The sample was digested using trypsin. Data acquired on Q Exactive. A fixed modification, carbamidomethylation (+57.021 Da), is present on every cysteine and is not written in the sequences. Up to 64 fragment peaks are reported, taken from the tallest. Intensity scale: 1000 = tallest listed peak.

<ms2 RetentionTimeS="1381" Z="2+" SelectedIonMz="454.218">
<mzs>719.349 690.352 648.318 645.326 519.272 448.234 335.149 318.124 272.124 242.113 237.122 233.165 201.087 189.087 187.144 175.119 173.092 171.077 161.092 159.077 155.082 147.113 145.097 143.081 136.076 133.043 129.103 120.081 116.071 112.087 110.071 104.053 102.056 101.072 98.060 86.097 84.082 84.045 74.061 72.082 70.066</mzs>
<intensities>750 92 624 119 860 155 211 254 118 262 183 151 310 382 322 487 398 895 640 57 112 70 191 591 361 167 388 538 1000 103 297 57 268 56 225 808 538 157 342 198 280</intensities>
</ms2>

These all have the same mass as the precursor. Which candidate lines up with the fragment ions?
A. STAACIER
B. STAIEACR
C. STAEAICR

Selected: C, STAEAICR. b and y ions matched: 4 for A, 5 for B and 7 for C.

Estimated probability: 0.99
What each peak is:
* 74.061 = imm T
* 84.045 = imm E-H2O
* 86.097 = imm L/I
* 102.056 = imm E
* 112.087 = imm R-NH3
* 133.043 = imm C(cam)
* 145.097 = internal TA-CO
* 155.082 = internal TA-H2O
* 161.092 = a2
* 171.077 = b2-H2O
* 173.092 = internal TA
* 175.119 = y1
* 189.087 = b2
* 201.087 = internal AE
* 242.113 = b3-H2O
* 272.124 = internal AEA
* 318.124 = y2-NH3
* 335.149 = y2
* 448.234 = y3
* 519.272 = y4
* 648.318 = y5
* 719.349 = y6